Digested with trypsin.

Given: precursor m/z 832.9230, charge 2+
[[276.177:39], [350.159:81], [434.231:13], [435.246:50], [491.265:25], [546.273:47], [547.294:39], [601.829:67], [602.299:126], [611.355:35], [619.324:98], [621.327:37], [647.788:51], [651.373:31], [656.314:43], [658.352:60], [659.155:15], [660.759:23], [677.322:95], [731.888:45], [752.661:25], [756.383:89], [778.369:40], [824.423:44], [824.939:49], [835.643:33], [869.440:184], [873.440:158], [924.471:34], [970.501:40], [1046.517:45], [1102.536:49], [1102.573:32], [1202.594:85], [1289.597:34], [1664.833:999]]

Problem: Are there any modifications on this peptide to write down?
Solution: No, none.

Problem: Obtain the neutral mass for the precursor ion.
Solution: M = (m/z − 1.00728) × 2 = 1663.831 Da.

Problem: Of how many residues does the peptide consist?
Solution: 15 amino acid residues.

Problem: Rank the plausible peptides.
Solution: MAFLTMTLHQGGTTR - very high

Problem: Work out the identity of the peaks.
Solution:
b3: 350.159
y4: 434.231
y8^2: 435.246
y5: 491.265
b5-H2O: 546.273
y6-NH3: 602.299
y6: 619.324
y12^2: 658.352
b6-H2O: 677.322
y13^2: 731.888
y7: 756.383
b7-H2O: 778.369
prec-NH3^2: 824.423
y9: 970.501
b9: 1046.517
y11: 1202.594

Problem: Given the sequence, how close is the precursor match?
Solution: The deviation from the calculated m/z of 832.9160 is +8.4 ppm.

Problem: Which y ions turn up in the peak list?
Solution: y4, y5, y6, y7, y8, y9, y11, y12 and y13.

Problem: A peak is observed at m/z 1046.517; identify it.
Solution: The identity of the m/z 1046.517 peak is b9: the first 9 residues (MAFLTMTLH), charge 1+.

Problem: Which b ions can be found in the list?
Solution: b3 and b9.